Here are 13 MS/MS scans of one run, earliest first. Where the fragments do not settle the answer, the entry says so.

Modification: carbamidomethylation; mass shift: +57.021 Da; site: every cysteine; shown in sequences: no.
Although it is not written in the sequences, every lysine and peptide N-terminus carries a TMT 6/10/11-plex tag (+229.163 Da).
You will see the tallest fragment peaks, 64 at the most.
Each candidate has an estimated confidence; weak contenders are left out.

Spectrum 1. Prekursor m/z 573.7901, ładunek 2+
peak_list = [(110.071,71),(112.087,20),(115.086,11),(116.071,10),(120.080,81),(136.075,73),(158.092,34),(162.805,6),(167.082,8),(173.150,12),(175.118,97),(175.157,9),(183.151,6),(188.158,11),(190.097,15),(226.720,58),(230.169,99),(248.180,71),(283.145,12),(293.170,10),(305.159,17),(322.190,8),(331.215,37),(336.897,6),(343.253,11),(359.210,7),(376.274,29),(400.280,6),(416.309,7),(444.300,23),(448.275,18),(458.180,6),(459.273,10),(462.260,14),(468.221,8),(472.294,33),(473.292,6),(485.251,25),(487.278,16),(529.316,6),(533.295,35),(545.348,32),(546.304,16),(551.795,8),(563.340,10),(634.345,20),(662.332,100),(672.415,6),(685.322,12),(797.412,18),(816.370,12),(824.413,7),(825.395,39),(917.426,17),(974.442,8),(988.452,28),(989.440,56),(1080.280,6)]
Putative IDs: {"TMAEYFR": 0.99}
Mods: only the fixed ones
Elemental formula: C49[13C]4H80N11[15N]O14S
Organism: Arabidopsis thaliana
Fragment ions: 112.087 R-NH3 immonium; 120.080 F immonium; 136.075 Y immonium; 158.092 y1-NH3; 175.118 y1; 230.169 cleaved tag; 305.159 y2-NH3; 322.190 y2; 331.215 b1; 462.260 b2; 468.221 y3-NH3; 485.251 y3; 533.295 b3; 634.345 a4; 662.332 b4; 685.322 y5; 797.412 a5; 816.370 y6; 825.395 b5

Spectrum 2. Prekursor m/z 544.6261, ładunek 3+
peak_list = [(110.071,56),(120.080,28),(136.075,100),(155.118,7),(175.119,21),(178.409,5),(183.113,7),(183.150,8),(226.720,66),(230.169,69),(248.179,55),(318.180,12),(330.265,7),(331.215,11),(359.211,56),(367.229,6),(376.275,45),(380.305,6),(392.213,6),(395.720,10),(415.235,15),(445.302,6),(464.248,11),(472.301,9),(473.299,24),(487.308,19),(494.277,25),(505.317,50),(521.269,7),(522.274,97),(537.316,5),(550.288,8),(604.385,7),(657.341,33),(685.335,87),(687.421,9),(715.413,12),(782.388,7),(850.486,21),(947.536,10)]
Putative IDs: {"EYYPYT[Dehydrated]VEK": 0.90}
Mods: dehydration on T6
Elemental formula: C73[13C]8H116N12[15N]2O21
Organism: Arabidopsis thaliana
Fragment ions: 136.075 Y immonium; 155.118 internal-T[Dehydrated]V-CO; 183.113 internal-T[Dehydrated]V; 230.169 cleaved tag; 331.215 a1; 359.211 b1; 376.275 y1; 487.308 y2-H2O; 494.277 a2; 505.317 y2; 522.274 b2; 604.385 y3; 657.341 a3; 685.335 b3; 687.421 y4; 782.388 b4; 850.486 y5; 947.536 y6

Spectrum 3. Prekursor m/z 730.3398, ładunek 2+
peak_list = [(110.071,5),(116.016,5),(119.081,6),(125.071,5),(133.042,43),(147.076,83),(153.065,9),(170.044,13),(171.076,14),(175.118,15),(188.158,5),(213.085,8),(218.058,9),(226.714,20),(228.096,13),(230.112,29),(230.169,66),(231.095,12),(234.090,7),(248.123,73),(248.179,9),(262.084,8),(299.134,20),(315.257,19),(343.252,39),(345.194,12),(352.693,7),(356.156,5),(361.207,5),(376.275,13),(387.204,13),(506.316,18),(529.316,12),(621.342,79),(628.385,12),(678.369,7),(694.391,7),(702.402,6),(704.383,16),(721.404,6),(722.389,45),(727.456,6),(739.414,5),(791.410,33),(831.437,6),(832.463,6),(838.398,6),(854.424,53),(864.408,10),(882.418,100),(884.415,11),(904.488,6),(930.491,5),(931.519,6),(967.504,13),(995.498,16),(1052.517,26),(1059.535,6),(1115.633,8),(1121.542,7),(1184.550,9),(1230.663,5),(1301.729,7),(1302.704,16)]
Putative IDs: {"IYDTCIGCTQ": 0.99}
Mods: only the fixed ones
Elemental formula: C58[13C]4H99N14[15N]O21S2
Organism: Arabidopsis thaliana
Fragment ions: 133.042 C(cam) immonium; 147.076 y1; 218.058 internal-GC; 230.112 y2-H2O; 230.169 cleaved tag; 231.095 y2-NH3; 234.090 internal-TC-CO; 248.123 y2; 262.084 internal-TC; 315.257 a1; 343.252 b1; 506.316 b2; 621.342 b3; 694.391 a4; 704.383 b4-H2O; 722.389 b4; 854.424 a5; 864.408 b5-H2O; 882.418 b5; 967.504 a6; 995.498 b6; 1052.517 b7

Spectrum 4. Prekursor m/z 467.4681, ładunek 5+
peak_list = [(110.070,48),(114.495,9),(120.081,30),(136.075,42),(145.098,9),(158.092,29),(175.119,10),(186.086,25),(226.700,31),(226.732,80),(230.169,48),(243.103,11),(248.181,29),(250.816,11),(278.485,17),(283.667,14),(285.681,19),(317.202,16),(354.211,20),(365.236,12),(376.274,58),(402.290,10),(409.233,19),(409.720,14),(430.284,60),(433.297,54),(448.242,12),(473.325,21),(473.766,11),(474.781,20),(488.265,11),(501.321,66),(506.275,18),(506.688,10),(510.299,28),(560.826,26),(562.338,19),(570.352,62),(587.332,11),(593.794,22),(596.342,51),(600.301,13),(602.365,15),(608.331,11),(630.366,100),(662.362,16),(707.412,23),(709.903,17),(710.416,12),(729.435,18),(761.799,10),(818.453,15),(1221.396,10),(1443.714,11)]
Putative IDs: {"SLAEVNAGGIATAIQHHGK with an M+1 precursor": 0.99}
Mods: only the fixed ones
Elemental formula: C96[13C]8H172N28[15N]2O30
Fragment ions: 110.070 H immonium; 158.092 internal-NA-CO; 186.086 internal-NA; 230.169 cleaved tag; 285.681 y3^2; 317.202 b1; 354.211 y4^2; 376.274 y1; 402.290 a2; 409.720 y5-NH3^2; 430.284 b2; 433.297 y2; 473.325 a3; 474.781 y6^2; 501.321 b3; 510.299 y7^2; 560.826 y8^2; 570.352 y3; 587.332 y9-H2O^2; 596.342 y9^2; 602.365 a4; 630.366 b4; 707.412 y4; 709.903 y12^2; 710.416 y12^2 isotope; 729.435 b5; 818.453 y5-NH3

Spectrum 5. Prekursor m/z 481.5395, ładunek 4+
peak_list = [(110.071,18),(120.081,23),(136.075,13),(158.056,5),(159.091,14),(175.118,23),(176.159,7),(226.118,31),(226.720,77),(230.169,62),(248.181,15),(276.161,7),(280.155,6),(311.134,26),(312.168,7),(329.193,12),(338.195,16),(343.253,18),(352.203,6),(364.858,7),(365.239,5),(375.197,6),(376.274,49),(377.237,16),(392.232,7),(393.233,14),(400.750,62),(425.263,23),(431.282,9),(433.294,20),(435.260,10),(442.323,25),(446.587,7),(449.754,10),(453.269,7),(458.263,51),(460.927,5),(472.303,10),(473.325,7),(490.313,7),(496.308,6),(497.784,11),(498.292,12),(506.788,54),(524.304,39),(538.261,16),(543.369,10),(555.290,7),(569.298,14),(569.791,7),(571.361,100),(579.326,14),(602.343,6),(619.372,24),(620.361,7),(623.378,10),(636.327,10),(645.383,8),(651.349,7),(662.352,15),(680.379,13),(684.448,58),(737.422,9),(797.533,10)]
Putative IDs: {"LVEILNPN[Deamidated]NKPGR": 0.95}
Mods: deamidation on N8
Elemental formula: C80[13C]8H149N21[15N]2O24
Fragment ions: 175.118 y1; 230.169 cleaved tag; 312.168 y3-NH3; 329.193 y3; 338.195 y7^3; 343.253 b1; 392.232 y5-NH3^2; 400.750 y5^2; 442.323 b2; 449.754 y6-NH3^2; 458.263 y6^2; 472.303 internal-NK; 506.788 y7^2; 543.369 a3; 555.290 y8-NH3^2; 571.361 b3; 620.361 y9^2; 684.448 b4; 797.533 b5

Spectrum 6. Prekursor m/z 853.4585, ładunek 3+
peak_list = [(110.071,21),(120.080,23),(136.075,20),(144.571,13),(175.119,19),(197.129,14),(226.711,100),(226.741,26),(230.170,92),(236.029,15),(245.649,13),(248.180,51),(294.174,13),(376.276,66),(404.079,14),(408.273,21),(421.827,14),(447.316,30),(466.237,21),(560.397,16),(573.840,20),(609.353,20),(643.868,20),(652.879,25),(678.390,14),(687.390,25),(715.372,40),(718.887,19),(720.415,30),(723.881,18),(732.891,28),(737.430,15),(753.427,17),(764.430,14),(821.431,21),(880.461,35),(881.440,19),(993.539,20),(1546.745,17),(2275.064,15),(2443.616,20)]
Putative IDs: {"KIDETTASCVICCLAK with an M+2 precursor": 0.90}
Mods: only the fixed ones
Elemental formula: C100[13C]12H193N24[15N]3O33S3
Fragment ions: 230.170 cleaved tag; 376.276 y1; 408.273 b3^2; 447.316 y2; 560.397 y3; 573.840 b6^2; 609.353 b7^2; 643.868 b8-H2O^2; 652.879 b8^2; 720.415 y4; 723.881 b9-H2O^2; 732.891 b9^2; 880.461 y5; 993.539 y6

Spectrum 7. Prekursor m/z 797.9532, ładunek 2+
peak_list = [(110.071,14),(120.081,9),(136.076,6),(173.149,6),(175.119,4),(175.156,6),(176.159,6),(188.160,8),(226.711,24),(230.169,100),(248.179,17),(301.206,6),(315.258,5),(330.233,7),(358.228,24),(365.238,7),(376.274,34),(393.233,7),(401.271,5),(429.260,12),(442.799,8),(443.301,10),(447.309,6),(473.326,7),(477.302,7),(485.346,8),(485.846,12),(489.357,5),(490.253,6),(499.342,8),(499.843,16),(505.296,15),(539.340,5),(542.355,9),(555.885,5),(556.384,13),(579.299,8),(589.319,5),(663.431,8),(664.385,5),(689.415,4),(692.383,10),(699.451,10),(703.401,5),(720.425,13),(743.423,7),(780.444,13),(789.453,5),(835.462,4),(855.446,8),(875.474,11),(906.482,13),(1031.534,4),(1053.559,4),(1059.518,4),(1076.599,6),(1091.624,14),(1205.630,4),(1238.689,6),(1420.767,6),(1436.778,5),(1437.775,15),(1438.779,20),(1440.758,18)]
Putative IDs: {"AGALFADACLK": 0.99}
Mods: only the fixed ones
Elemental formula: C66[13C]8H121N15[15N]2O19S
Fragment ions: 120.081 F immonium; 230.169 cleaved tag; 301.206 b1; 330.233 a2; 358.228 b2; 376.274 y1; 401.271 a3; 429.260 b3; 489.357 y2; 542.355 b4; 689.415 b5; 703.401 y4-NH3; 720.425 y4; 835.462 y5; 875.474 b7; 906.482 y6; 1053.559 y7

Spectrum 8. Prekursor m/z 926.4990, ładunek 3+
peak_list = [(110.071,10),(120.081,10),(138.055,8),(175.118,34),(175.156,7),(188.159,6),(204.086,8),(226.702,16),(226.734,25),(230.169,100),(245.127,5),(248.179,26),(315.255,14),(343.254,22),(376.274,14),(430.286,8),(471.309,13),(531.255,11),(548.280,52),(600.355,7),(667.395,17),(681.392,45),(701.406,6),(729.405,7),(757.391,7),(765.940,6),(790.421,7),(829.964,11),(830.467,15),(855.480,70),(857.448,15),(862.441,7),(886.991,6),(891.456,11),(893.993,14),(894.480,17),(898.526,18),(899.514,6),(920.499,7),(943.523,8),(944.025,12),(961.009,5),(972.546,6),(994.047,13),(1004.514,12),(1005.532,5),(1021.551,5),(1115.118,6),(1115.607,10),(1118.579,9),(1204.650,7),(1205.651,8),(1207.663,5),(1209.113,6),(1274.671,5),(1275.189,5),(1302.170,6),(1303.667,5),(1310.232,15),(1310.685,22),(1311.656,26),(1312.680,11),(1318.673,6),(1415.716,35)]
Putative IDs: {"LQQ[Deamidated]EQFKPAEQVTLEPFER with an M+1 precursor": 0.85}
Mods: deamidation on Q3
Elemental formula: C120[13C]8H200N28[15N]2O38
Fragment ions: 120.081 F immonium; 175.118 y1; 230.169 cleaved tag; 245.127 internal-PF; 315.255 a1; 343.254 b1; 471.309 b2; 531.255 y4-NH3; 548.280 y4; 600.355 b3; 681.392 b7^2; 701.406 a4; 729.405 b4; 790.421 y6; 829.964 b10^2; 830.467 b10^2 isotope; 857.448 b5; 886.991 y13^2; 891.456 y7; 893.993 b11^2; 894.480 b11^2 isotope; 920.499 p-NH3^3; 943.523 b12^2; 944.025 b12^2 isotope; 994.047 b13^2; 1004.514 b6; 1005.532 b6 isotope; 1115.118 b15^2; 1115.607 b15^2 isotope; 1118.579 y9; 1209.113 y18-NH3^2; 1318.673 y11; 1415.716 y12

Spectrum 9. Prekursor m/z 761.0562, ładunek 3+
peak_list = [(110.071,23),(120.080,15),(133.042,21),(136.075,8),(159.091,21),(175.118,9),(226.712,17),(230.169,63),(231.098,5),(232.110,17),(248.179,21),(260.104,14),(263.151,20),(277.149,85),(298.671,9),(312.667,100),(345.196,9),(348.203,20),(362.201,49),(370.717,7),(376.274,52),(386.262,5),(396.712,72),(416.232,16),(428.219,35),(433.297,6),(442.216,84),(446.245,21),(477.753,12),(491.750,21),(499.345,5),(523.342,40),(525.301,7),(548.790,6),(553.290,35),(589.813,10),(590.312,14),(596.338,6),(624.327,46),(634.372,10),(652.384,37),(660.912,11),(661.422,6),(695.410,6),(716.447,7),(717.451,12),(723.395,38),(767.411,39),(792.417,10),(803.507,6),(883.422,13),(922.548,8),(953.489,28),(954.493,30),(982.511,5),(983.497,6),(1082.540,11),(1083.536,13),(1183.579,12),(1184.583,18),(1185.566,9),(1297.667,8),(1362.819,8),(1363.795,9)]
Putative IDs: {"DAHAVCVLTEWDEFK with an M+3 precursor": 0.99}
Mods: only the fixed ones
Elemental formula: C97[13C]8H158N22[15N]2O30S
Organism: Arabidopsis thaliana
Fragment ions: 110.071 H immonium; 120.080 F immonium; 133.042 C(cam) immonium; 159.091 W immonium; 230.169 cleaved tag; 231.098 internal-TE; 232.110 internal-VC-CO; 260.104 internal-VC; 277.149 b3^2; 312.667 b4^2; 345.196 b1; 362.201 b5^2; 376.274 y1; 416.232 b2; 442.216 b6^2; 491.750 b7^2; 523.342 y2; 525.301 a3; 553.290 b3; 589.813 b9-H2O^2; 590.312 b9-H2O^2 isotope; 596.338 a4; 624.327 b4; 634.372 y3-H2O; 652.384 y3; 695.410 a5; 723.395 b5; 767.411 y4; 883.422 b6; 953.489 y5; 954.493 y5 isotope; 1082.540 y6; 1083.536 y6 isotope; 1183.579 y7; 1184.583 y7 isotope

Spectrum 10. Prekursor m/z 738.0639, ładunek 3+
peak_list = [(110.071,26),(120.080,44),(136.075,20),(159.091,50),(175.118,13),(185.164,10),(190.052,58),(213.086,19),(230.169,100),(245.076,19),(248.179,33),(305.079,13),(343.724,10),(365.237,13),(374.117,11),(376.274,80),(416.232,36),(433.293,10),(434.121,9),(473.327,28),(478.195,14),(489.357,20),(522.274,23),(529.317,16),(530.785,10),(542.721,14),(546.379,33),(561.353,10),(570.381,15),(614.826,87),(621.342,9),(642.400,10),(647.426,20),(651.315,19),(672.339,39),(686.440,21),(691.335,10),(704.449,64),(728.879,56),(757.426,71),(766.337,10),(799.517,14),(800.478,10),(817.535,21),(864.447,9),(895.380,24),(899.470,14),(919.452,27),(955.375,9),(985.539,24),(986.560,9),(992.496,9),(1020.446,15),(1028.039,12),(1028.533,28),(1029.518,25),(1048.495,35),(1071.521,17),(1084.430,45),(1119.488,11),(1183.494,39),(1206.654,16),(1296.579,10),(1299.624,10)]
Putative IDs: {"ADLLDINGQIFAEQGK plus a sodium ion in place of a proton (+21.982 Da), site not determined": 0.90}
Fragment ions: 120.080 F immonium; 230.169 cleaved tag; 376.274 y1; 416.232 b2; 433.293 y2; 529.317 b3; 561.353 y3; 614.826 y9^2; 642.400 b4; 757.426 b5

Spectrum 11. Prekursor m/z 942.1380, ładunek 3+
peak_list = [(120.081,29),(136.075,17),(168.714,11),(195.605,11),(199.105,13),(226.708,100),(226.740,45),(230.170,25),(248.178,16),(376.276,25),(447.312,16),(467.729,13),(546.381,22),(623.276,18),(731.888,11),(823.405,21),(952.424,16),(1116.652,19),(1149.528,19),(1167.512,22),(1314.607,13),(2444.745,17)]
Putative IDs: {"YDDLSEQSFYMVGGIDEVVAK with an M+1 precursor": 0.90}
Mods: only the fixed ones
Elemental formula: C121[13C]8H197N25[15N]2O41S
Fragment ions: 120.081 F immonium; 136.075 Y immonium; 230.170 cleaved tag; 376.276 y1; 447.312 y2; 546.381 y3; 623.276 b3; 823.405 b5; 1116.652 y9; 1149.528 b8-H2O; 1314.607 b9

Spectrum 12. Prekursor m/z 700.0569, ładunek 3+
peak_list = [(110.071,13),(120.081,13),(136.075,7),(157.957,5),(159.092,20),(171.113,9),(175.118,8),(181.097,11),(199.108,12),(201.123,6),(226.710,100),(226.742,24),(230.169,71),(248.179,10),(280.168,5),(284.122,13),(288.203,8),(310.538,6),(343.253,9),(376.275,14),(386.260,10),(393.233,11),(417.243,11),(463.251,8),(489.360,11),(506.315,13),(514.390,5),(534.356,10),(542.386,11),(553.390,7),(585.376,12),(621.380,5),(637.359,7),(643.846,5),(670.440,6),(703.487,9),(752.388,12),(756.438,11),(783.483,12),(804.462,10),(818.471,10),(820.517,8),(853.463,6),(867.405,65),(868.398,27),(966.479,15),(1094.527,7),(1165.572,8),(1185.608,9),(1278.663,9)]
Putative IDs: {"YLMDDVQALKPTVF": 0.99}
Mods: only the fixed ones
Elemental formula: C92[13C]8H158N18[15N]2O26S
Fragment ions: 120.081 F immonium; 136.075 Y immonium; 230.169 cleaved tag; 393.233 b1; 463.251 y4; 506.315 b2; 542.386 internal-ALK; 637.359 b3; 670.440 internal-QALK; 752.388 b4; 818.471 b10^2; 820.517 y5; 853.463 y13^2; 867.405 b5; 868.398 b5 isotope; 966.479 b6; 1094.527 b7; 1165.572 b8; 1278.663 b9

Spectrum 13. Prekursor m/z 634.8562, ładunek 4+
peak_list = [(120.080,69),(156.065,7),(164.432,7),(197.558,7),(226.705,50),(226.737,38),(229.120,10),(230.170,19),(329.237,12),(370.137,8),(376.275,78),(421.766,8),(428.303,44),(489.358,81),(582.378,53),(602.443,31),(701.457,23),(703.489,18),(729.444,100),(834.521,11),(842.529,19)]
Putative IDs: {"VVPGFLGGSADLASSN[Deamidated]MTLLK": 0.75, "VVPGFLGGSADLASSNMTLLK with an M+1 precursor": 0.15}
The extra dalton could be deamidation or an isotope peak.
Fragment ions (top candidate): 120.080 F immonium; 229.120 internal-DL; 230.170 cleaved tag; 329.237 b1; 376.275 y1; 428.303 b2; 489.358 y2; 582.378 b4; 602.443 y3; 701.457 a5; 703.489 y4; 729.444 b5; 834.521 y5; 842.529 b6

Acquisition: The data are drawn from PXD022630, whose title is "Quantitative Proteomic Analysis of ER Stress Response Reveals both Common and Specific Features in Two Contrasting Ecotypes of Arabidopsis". The specimen is from Arabidopsis thaliana. Experimental condition: material: whole seedlings. Enzymatic digestion was performed using trypsin. The peptide ions were fragmented by HCD; the mass spectrometer was Q Exactive.